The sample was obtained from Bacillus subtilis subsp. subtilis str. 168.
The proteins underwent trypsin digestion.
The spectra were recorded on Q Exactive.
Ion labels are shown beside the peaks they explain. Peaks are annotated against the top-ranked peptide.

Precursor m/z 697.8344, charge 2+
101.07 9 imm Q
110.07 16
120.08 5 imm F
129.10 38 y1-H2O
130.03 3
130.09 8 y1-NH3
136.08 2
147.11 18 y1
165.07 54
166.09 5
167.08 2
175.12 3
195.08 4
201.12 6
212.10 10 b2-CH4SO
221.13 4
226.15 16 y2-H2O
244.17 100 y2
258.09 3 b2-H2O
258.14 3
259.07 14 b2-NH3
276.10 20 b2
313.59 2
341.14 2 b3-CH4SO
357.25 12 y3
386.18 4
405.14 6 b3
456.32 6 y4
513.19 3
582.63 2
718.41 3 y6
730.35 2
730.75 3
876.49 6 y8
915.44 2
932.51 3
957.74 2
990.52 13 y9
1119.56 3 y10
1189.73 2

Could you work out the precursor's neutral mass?
The calculation (m/z − 1.00728) × 2 returns 1393.654 Da.

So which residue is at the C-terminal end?
K = lysine.

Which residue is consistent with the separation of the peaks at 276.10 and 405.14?
It works out to 129.04, which fits glutamate (E) (residue mass 129.04).

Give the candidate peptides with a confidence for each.
M(+15.99)QENGTFDVLPK [almost certain, 99%]